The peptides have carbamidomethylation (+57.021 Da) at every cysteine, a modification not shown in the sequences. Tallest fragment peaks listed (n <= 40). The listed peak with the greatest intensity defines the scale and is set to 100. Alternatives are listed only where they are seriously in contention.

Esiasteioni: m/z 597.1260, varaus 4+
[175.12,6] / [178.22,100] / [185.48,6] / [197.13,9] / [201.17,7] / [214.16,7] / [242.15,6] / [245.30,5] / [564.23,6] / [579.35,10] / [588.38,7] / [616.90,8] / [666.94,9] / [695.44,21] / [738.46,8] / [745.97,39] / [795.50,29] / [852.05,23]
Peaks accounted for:
y13(2+): 745.97
y14(2+): 795.50
y15(2+): 852.05
y12(2+): 695.44
y11(2+): 666.94
int VP: 197.13
a2: 214.16
b2: 242.15
y1: 175.12
Likeliest peptide: QLASGLLLVTGPLVLNRVPLRR [probable, 90%]
PTMs: none
Molecular formula: C108H193N33O27
Error: +0.2 ppm
Intensity explained: 48%
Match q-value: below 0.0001
Protein: Large ribosomal subunit protein eL6 (RPL6, Q02878)
Location: 167-188
Protein's organism: Homo sapiens
Neutral mass: 2384.475 Da

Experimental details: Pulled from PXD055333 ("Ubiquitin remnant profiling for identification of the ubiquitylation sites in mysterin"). The sample was prepared from Homo sapiens. The sample: strain: HEK293T; material: cells; genotype: mysterin RZ finger mutant (H4509A) overexpression; extract: K-ε-GG ubiquitin remnant peptide enrichment. The peptides result from digestion with trypsin. Note that the data were acquired on Orbitrap Fusion Lumos with HCD fragmentation.